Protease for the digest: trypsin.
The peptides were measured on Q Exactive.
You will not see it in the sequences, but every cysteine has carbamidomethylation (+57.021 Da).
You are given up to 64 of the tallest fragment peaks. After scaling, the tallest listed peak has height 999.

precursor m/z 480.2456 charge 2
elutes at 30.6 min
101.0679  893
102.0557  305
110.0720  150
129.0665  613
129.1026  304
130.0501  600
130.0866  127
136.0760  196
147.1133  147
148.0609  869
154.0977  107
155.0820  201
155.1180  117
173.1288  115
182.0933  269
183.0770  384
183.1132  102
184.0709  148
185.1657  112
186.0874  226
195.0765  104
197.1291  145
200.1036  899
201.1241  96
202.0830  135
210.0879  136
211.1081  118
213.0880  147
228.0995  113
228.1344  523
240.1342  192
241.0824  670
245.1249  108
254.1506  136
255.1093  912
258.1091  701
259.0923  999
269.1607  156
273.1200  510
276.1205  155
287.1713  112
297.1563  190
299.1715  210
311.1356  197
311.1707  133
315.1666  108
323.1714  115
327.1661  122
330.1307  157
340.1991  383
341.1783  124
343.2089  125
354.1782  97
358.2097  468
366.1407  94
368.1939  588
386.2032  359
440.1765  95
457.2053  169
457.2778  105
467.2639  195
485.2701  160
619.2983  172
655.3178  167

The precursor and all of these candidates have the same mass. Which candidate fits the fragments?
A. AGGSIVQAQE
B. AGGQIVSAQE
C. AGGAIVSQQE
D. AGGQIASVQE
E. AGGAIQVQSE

Answer A: AGGSIVQAQE. Matched b and y ion counts: 7 for A, 4 for B, 4 for C, 4 for D and 3 for E.

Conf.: near certain
Fragment annotation:
- 102.0557: immonium E
- 129.0665: b2
- 130.0501: y1-H2O
- 148.0609: y1
- 173.1288: int. SI-CO
- 183.1132: int. SI-H2O
- 184.0709: int. GGS-H2O
- 186.0874: b3
- 200.1036: int. QA
- 201.1241: int. SI
- 202.0830: int. GGS
- 228.1344: int. VQ
- 245.1249: a4
- 255.1093: b4-H2O
- 258.1091: y2-H2O
- 259.0923: y2-NH3
- 273.1200: b4
- 276.1205: y2
- 299.1715: int. VQA
- 315.1666: int. GGSI
- 330.1307: y3-NH3
- 358.2097: a5
- 368.1939: b5-H2O
- 386.2032: b5
- 457.2053: y4-H2O
- 457.2778: a6
- 467.2639: b6-H2O
- 485.2701: b6